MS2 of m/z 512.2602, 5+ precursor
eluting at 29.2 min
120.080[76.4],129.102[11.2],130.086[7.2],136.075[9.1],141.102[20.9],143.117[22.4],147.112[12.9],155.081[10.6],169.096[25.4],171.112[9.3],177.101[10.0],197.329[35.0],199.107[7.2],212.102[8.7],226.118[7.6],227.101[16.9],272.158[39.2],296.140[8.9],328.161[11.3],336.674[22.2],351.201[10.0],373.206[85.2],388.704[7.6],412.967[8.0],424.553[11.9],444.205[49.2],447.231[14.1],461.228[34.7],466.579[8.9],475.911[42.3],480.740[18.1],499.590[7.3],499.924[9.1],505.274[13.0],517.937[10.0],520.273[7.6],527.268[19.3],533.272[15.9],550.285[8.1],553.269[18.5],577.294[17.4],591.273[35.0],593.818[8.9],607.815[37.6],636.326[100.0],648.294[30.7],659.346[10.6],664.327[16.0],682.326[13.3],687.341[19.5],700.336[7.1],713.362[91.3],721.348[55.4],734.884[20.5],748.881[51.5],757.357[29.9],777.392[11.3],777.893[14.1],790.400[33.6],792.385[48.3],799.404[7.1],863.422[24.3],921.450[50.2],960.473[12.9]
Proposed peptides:
1. RQHQHPHPPVGPGATPAAGSGFPEK (99%)
Mass error: -3.4 ppm
Explained intensity: 69%
Cleavages seen: 16 of 24
From protein: Signal-induced proliferation-associated 1-like protein 3 (SIPA1L3, O60292)
Protein positions: 1588-1612
Organism: Homo sapiens
Neutral mass: 2556.265 Da
Order taken from the database: R1-Q4, P6-H7, P8-V10, P12-G13, P23-E24
Fragment annotation: F immonium (120.080) | y1-H2O (129.102) | y1-NH3 (130.086) | internal PA-CO (141.102) | y1 (147.112) | internal GP (155.081) | internal PA (169.096) | internal TP-CO (171.112) | internal TP (199.107) | internal GPG (212.102) | internal PGA (226.118) | internal PE (227.101) | internal PPVG (351.201) | y3 (373.206) | b11+++ (424.553) | b7++ (461.228) | b13+++ (475.911) | y10++ (480.740) | b14+++ (499.590) | b14+++ iso1 (499.924) | internal PPVGPG (505.274) | y4 (520.273) | b15+++ (533.272) | b4 (550.285) | y5 (577.294) | b10++ (607.815) | b11++ (636.326) | a5 (659.346) | y6 (664.327) | b5 (687.341) | b13++ (713.362) | y7 (721.348) | b14++ (748.881) | b15-H2O++ (790.400) | y8 (792.385) | b15++ (799.404) | y9 (863.422) | b7 (921.450) | y10 (960.473)

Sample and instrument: Taxon: Homo sapiens. The sample: strain: HEK293; material: cells; method: SILAC labelling; fraction: 09. The proteins had been digested by trypsin. Acquired with HCD fragmentation.